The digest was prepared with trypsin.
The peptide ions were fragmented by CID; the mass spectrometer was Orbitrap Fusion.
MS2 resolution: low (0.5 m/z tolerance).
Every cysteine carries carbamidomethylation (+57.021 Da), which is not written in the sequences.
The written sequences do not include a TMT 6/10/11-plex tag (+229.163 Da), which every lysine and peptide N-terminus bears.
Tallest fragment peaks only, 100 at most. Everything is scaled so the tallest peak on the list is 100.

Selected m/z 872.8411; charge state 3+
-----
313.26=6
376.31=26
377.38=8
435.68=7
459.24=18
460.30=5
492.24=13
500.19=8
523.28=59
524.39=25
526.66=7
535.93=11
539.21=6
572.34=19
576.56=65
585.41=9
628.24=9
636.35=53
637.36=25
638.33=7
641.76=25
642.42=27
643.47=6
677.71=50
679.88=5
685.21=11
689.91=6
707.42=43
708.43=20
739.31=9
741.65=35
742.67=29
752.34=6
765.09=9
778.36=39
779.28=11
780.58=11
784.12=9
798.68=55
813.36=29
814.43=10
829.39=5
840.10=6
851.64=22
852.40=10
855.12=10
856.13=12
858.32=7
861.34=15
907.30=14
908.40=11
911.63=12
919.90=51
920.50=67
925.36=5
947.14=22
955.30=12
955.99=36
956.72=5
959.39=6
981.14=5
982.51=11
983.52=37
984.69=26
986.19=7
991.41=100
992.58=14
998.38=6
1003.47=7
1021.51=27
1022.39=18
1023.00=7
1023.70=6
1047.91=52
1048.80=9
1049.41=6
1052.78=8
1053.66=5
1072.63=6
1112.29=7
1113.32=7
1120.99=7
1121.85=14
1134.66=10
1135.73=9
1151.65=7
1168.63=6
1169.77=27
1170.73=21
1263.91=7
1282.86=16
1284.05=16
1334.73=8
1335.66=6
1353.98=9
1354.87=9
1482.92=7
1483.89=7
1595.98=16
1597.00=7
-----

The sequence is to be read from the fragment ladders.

The precursor at m/z 872.8411, charge 3+, has a neutral mass of 2615.501 Da.

The y series is read from the C-terminus and starts from water plus a proton (19.018):
y1 376.31: +357.29 = K(+229.16)
y2 523.28: +146.97 = a gap consistent with F, or M(+15.99)
y3 636.35: +113.07 = L/I
y4 707.42: +71.07 = A
y5 778.36: +70.94 = A
y6 907.30: +128.94 = E
y7 1021.51: +114.21 = N
y8 1134.66: +113.15 = L/I
y10 1334.73: +200.07 = possibly A + E, or L/I + S, or T + V
Last y ion to MH+: 1281.78 = residues not identified by this step

b series, N-terminal residue first, counted from a proton (1.007):
b? 459.24: +458.23 = possibly D + N, or Q + T, after taking off the terminal +229.16
b? 572.34: +113.10 = L/I
b? 685.21: +112.87 = L/I
b? 813.36: +128.15 = Q
b? 983.52: +170.16 = possibly A + V, or G + L/I
b? 1169.77: +186.25 = possibly W, or A + D, or E + G, or S + V
b? 1282.86: +113.09 = L/I
b? 1353.98: +71.12 = A
b? 1482.92: +128.94 = E
b? 1595.98: +113.06 = L/I

What the steps support is [458.23]LLQ[170.16][186.25]LAELNEAAL[146.97]K; they leave the rest open. L = Leu or Ile.

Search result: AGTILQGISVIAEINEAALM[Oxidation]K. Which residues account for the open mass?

[TMT6plex]-AGT weighs 458.269, for the gap of 458.23.
GI weighs 170.106, for the gap of 170.16.
SV weighs 186.100, for the gap of 186.25.
M[Oxidation] weighs 147.035, for the gap of 146.97.
Total: 2615.497 Da calculated, 2615.501 Da from the precursor.

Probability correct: 0.99
Fragment assignments: 376.31 -> y1 | 377.38 -> y1 isotope | 459.24 -> b3 | 460.30 -> b3 isotope | 523.28 -> y2 | 524.39 -> y2 isotope | 572.34 -> b4 | 576.56 -> b10-18^2 | 585.41 -> b10^2 | 636.35 -> y3 | 637.36 -> y3 isotope | 641.76 -> b11^2 | 677.71 -> b12^2 | 685.21 -> b5 | 707.42 -> y4 | 708.43 -> y4 isotope | 741.65 -> b13^2 | 765.09 -> y12-18^2 | 778.36 -> y5 | 779.28 -> y5 isotope | 798.68 -> b14^2 | 813.36 -> b6 | 814.43 -> b6 isotope | 907.30 -> y6 | 920.50 -> b16^2 | 955.99 -> b17^2 | 983.52 -> b8 | 984.69 -> b8 isotope | 991.41 -> b18^2 | 1003.47 -> y7-18 | 1021.51 -> y7 | 1022.39 -> y7 isotope | 1023.00 -> y17^2 | 1047.91 -> b19^2 | 1112.29 -> b20-18^2 | 1134.66 -> y8 | 1151.65 -> b10-18 | 1169.77 -> b10 | 1170.73 -> b10 isotope | 1282.86 -> b11 | 1284.05 -> b11 isotope | 1334.73 -> y10 | 1335.66 -> y10 isotope | 1353.98 -> b12 | 1354.87 -> b12 isotope | 1482.92 -> b13 | 1483.89 -> b13 isotope | 1595.98 -> b14 | 1597.00 -> b14 isotope